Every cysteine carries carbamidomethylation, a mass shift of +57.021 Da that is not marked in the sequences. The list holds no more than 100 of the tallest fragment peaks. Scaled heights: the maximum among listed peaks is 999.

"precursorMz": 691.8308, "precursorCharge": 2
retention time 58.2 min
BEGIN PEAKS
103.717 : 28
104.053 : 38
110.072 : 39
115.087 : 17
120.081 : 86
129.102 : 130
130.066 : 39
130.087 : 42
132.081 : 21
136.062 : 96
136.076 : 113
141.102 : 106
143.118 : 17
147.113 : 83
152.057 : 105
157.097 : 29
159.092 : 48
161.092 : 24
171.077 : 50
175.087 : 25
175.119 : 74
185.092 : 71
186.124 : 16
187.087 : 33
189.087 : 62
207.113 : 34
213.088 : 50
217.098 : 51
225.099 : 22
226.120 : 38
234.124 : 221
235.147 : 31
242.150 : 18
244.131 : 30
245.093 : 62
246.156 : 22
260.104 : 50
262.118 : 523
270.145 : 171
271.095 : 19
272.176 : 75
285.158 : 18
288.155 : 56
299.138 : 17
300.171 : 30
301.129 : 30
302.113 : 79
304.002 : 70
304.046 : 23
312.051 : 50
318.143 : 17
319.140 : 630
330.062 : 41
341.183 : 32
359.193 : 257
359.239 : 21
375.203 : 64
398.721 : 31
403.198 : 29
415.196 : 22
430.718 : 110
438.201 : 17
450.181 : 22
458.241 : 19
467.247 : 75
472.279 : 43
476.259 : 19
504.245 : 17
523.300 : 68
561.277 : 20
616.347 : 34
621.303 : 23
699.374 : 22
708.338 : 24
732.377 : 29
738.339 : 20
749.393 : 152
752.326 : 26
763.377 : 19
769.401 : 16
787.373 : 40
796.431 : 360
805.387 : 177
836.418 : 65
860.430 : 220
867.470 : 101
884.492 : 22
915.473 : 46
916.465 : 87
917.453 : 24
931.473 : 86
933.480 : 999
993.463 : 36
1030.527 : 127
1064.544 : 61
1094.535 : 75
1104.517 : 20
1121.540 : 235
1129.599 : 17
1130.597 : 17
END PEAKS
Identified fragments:
933.480  y(8)
319.140  b(3)
262.118  b(2)
1121.540  y(10)
234.124  a(2)
749.393  y(6)
129.102  y(1)-18
136.076  imm Y
916.465  y(8)-17
120.081  imm F
147.113  y(1)
302.113  b(3)-17
467.247  y(8)^2
185.092  int PS
523.300  y(4)
836.418  y(7)
375.203  y(6)^2
245.093  b(2)-17
915.473  y(8)-18
130.087  y(1)-17
104.053  imm M
301.129  b(3)-18
732.377  y(6)-17
157.097  int PS-28
450.181  b(4)
561.277  y(10)^2
1104.517  y(10)-17
458.241  y(8)-18^2
ID: NFGMPSPEGYRK (confident, 99%)
PTMs: none
Molecular formula: C61H91N17O18S
Theoretical neutral mass: 1381.6449 Da
Error: +1.6 ppm
Matched intensity: 51%
Bonds covered: 7 of 11
Organism: Helicobacter cinaedi
Order not fixed by the main ion series: N1-F2, P7-E8, G9-R11

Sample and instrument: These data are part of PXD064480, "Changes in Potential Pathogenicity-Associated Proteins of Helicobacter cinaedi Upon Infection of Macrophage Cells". Sample origin: Helicobacter cinaedi CCUG 18818 = ATCC BAA-847. Bacterial cells lysed in SDS/urea, reduced with DTT, alkylated with iodoacetamide, trypsin digested, StageTip desalted; nanoLC on 50 cm C18 column, Q Exactive HF-X DDA top-15 HCD; Mascot and X! Tandem search. Experimental condition: strain: ATCC BAA-847. The peptides come from proteins digested with trypsin.